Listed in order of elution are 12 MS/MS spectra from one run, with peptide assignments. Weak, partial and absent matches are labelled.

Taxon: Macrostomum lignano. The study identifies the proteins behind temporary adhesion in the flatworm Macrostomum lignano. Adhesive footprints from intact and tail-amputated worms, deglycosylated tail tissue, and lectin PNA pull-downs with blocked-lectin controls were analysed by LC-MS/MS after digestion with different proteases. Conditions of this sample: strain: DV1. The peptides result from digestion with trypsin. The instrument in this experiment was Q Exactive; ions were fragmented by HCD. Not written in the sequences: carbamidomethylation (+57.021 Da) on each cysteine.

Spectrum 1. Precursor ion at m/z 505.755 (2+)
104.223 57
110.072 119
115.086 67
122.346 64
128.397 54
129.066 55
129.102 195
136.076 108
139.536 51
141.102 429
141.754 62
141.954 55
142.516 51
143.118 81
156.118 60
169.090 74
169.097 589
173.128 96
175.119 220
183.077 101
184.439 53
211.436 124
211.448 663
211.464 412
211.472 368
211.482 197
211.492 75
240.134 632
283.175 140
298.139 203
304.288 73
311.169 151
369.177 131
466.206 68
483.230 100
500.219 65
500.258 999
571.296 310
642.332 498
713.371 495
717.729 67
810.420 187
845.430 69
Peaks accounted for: 175.12: y1 +R, 500.26: y5, 571.30: y6 +A, 642.33: y7 +A, 713.37: y8 +A, 810.42: y9 +P, 298.14: b3 +[Acetyl]-SAP, 369.18: b4 +A, 483.23: y5-NH3, 183.08: b2-H2O, 240.13: internal-APA, 311.17: internal-APAA
What it could be:
#1 [Acetyl]-SAPAAAPGGNR - very strong
Modified residues: acetylation on the N-terminus; Elemental formula: C41H67N15O15

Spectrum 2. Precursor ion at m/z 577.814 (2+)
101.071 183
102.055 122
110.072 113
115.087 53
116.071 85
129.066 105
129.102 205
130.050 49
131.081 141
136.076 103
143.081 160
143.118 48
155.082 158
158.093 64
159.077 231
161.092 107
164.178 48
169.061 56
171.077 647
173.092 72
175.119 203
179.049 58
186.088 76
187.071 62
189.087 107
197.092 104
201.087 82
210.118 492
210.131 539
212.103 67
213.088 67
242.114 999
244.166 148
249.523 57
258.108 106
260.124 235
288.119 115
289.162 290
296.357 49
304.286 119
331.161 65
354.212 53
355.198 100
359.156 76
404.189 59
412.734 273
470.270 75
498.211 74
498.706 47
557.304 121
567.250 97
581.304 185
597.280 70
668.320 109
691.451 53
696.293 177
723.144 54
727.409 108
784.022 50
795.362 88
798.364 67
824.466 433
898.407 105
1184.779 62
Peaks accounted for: 244.17: y2 +PK, 557.30: y5 +GQQ, 727.41: y7 +GL, 824.47: y8 +P, 412.73: y8 2+, 189.09: b2 +ST, 260.12: b3 +A, 331.16: b4 +A, 129.10: y1-H2O, 354.21: y3-H2O, 355.20: y3-NH3, 171.08: b2-H2O, 242.11: b3-H2O, 161.09: a2, 581.30: internal-PGLGQQ, 101.07: imm Q
What it could be:
#1 STAAPGLGQQPK - strong
Modified residues: none; Elemental formula: C49H83N15O17

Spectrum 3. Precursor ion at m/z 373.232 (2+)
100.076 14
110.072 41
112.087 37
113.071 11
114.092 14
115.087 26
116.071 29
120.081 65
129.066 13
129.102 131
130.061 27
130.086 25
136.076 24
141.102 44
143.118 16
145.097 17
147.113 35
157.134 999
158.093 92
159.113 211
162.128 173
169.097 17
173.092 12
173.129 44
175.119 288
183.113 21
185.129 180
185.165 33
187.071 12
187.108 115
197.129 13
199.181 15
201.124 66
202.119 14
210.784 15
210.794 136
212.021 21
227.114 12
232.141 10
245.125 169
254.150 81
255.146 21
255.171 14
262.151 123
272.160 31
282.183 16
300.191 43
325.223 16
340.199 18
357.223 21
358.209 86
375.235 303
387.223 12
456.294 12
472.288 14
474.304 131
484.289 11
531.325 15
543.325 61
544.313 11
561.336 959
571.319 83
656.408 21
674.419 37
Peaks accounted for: 175.12: y1 +R, 262.15: y2 +S, 375.24: y3 +I, 474.30: y4 +V, 561.34: y5 +S, 674.42: y6 +L, 185.13: b2 +AL, 272.16: b3 +S, 158.09: y1-NH3, 245.13: y2-NH3, 357.22: y3-H2O, 358.21: y3-NH3, 456.29: y4-H2O, 543.33: y5-H2O, 544.31: y5-NH3, 656.41: y6-H2O, 254.15: b3-H2O, 157.13: a2, 159.11: internal-SV-CO, 169.10: internal-SV-H2O, 173.13: internal-LS-CO, 183.11: internal-LS-H2O, 187.11: internal-SV, 201.12: internal-LS, 282.18: internal-LSV-H2O, 300.19: internal-LSV, 387.22: internal-SVIS, 112.09: imm R-NH3
What it could be:
#1 ALSVISR - very strong
Modified residues: none; Elemental formula: C32H60N10O10; Protein match: UPAR/Ly6 domain-containing protein (A0A1I8JGU1)

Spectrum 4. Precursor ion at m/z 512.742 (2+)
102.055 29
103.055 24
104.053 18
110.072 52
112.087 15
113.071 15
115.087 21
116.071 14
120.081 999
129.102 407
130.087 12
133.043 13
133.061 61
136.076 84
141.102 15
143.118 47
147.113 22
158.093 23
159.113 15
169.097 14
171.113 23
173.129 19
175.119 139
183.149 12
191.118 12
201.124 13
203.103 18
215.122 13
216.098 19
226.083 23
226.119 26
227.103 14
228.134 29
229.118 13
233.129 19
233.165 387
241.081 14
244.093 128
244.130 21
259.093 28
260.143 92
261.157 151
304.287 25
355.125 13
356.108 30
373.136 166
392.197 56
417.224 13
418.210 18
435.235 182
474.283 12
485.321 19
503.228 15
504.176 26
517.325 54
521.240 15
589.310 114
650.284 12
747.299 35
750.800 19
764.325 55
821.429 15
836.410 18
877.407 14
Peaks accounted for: 147.11: y1 +K, 521.24: y4 +MDQ, 650.28: y5 +E, 764.33: y6 +N, 261.16: b2 +IF, 129.10: y1-H2O, 130.09: y1-NH3, 503.23: y4-H2O, 747.30: y6-NH3, 233.17: a2, 216.10: internal-NE-CO, 226.08: internal-NE-H2O, 244.09: internal-NE, 504.18: internal-EMDQ, 102.06: imm E, 104.05: imm M, 120.08: imm F
What it could be:
#1 IFNEMDQK - weak

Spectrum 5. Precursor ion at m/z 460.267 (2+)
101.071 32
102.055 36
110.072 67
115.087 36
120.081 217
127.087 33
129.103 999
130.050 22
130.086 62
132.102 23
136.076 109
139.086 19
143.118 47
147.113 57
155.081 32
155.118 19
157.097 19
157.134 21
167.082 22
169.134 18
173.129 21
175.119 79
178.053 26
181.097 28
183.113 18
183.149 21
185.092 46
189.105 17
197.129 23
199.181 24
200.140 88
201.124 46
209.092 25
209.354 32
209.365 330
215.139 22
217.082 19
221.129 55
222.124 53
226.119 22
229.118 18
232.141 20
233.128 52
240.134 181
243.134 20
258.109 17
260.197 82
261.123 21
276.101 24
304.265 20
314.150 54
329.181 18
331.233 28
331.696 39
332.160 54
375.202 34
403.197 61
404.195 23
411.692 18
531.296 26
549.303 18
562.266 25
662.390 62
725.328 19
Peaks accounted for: 132.10: y1 +L, 260.20: y2 +K, 331.23: y3 +A, 662.39: y6 +PSF, 331.70: y6 2+, 240.13: b2-H2O, 102.06: a1, 120.08: imm F
What it could be:
#1 EKPSFAKL - weak

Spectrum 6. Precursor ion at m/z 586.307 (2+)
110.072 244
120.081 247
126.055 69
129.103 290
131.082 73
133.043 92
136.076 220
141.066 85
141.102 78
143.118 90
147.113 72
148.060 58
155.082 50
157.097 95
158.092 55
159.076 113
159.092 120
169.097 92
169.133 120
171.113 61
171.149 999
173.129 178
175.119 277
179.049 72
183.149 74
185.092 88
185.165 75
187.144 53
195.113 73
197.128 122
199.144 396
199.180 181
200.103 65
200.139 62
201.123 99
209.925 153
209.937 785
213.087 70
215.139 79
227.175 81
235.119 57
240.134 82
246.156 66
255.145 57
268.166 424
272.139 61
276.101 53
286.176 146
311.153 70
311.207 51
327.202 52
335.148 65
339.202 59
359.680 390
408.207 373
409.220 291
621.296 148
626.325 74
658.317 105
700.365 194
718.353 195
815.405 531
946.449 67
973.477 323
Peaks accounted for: 175.12: y1 +R, 409.22: y3 +SF, 621.30: y5 +PD, 311.15: y5 2+, 718.35: y6 +P, 359.68: y6 2+, 815.41: y7 +P, 408.21: y7 2+, 973.48: y9 +SA, 199.14: b2 +VV, 286.18: b3 +S, 158.09: y1-NH3, 268.17: b3-H2O, 339.20: b4-H2O, 171.15: a2, 131.08: internal-SA-CO, 141.07: internal-SA-H2O, 141.10: internal-AP-CO, 159.08: internal-SA, 169.10: internal-AP, 185.09: internal-PD-CO, 195.11: internal-PP, 213.09: internal-PD, 120.08: imm F
What it could be:
#1 VVSAPPPDSFR - strong
Modified residues: none; Elemental formula: C53H82N14O16

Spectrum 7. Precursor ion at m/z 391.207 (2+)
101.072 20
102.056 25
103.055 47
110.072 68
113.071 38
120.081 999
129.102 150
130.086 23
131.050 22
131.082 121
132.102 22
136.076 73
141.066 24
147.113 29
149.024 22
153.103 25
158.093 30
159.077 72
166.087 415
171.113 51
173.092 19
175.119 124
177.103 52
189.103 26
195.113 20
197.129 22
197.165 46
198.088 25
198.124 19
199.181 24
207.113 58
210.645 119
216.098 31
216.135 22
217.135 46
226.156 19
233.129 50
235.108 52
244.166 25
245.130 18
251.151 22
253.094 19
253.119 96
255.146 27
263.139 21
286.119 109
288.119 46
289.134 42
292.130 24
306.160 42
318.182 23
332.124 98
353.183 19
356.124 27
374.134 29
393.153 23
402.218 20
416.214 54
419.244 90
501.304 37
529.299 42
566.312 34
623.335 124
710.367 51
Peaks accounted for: 175.12: y1 +R, 306.16: y2 +M, 419.24: y3 +L, 566.31: y4 +F, 623.34: y5 +G, 710.37: y6 +S, 159.08: b2 +AS, 216.10: b3 +G, 158.09: y1-NH3, 289.13: y2-NH3, 402.22: y3-NH3, 141.07: b2-H2O, 198.09: b3-H2O, 131.08: a2, 245.13: internal-LM, 292.13: internal-SGF, 318.18: internal-GFL, 120.08: imm F
What it could be:
#1 ASGFLMR - strong
Modified residues: none; Elemental formula: C34H56N10O9S

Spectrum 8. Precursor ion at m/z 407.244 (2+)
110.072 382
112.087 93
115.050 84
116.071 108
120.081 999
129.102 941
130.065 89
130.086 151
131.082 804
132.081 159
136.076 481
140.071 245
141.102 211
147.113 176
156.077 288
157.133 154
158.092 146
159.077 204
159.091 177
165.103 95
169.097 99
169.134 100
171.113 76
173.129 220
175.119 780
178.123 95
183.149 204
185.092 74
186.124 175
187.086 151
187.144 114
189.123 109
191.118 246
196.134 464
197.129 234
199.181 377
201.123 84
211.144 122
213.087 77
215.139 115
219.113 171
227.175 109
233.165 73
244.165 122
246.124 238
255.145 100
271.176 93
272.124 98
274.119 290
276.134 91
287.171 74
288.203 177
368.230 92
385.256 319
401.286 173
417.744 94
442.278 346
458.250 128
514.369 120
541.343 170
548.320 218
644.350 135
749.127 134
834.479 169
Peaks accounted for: none made
What it could be: no confident match

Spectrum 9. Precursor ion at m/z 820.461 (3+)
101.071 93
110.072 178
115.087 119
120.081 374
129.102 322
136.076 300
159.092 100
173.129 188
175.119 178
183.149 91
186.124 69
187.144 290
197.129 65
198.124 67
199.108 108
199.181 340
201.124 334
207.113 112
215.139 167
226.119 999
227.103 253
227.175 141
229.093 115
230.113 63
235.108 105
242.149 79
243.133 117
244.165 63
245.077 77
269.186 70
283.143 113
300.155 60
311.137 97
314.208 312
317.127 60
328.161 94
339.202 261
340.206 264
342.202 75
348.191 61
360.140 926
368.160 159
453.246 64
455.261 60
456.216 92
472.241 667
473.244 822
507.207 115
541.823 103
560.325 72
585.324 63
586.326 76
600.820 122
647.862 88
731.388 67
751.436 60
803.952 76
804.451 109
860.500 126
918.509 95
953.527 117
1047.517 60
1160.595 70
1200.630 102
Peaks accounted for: 175.12: y1 +R, 541.82: y10 2+, 647.86: y12 2+ +PD, 803.95: y15 2+ +AQL, 860.50: y16 2+ +I, 953.53: y18 2+ +AD, 227.18: b2 +II, 455.26: b4 +NN, 199.18: a2, 101.07: imm Q, 804.45: y15 2+ M+1
What it could be:
#1 IINNVADIAQLPDSLRAQAPLAR - strong
Modified residues: none; Elemental formula: C107H183N33O33

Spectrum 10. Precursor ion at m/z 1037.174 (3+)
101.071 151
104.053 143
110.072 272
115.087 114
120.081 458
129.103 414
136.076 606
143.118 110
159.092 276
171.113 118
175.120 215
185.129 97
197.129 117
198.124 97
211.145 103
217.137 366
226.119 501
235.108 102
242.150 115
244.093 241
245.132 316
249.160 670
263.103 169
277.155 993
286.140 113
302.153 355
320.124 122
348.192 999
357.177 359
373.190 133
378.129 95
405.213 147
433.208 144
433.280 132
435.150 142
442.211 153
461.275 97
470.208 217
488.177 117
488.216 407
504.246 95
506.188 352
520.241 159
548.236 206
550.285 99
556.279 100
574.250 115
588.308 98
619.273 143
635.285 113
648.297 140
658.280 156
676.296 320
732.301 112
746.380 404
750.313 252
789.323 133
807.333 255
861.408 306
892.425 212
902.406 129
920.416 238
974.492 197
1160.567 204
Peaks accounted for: 175.12: y1 +R, 588.31: y5, 746.38: y7 +GT, 861.41: y8 +D, 974.49: y9 +I, 1160.57: y10 +W, 277.16: b2 +YL, 348.19: b3 +A, 461.28: b4 +L, 249.16: a2, 433.28: a4, 286.14: internal-IDG, 357.18: internal-ENL, 101.07: imm Q, 104.05: imm M, 136.08: imm Y, 159.09: imm W
What it could be:
#1 YLALPQPEDKVQCMYIWIDGTGENLR - strong
Modified residues: only the fixed ones; Elemental formula: C139H213N35O42S2

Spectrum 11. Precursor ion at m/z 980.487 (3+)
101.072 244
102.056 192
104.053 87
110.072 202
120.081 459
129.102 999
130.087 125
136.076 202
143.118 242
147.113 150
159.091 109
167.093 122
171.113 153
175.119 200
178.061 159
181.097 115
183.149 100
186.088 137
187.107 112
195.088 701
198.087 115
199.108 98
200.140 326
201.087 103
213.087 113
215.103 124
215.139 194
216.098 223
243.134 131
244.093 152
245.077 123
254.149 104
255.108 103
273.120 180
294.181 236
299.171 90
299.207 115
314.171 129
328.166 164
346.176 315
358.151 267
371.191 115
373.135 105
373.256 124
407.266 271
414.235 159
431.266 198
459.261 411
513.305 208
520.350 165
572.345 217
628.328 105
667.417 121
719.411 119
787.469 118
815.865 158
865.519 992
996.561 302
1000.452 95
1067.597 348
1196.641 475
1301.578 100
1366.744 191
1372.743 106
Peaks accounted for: none made
What it could be: unknown

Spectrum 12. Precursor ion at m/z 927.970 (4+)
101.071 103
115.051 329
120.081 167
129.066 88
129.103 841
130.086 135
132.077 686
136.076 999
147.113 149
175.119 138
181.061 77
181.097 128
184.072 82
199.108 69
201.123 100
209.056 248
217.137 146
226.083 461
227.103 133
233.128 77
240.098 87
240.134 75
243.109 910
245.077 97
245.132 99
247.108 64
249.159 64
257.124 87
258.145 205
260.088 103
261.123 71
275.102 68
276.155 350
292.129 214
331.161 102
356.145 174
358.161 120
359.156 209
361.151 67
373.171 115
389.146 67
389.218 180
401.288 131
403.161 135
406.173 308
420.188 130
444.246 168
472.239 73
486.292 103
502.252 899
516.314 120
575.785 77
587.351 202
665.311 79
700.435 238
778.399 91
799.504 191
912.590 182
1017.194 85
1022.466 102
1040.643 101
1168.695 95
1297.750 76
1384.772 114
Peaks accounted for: none made
What it could be: none found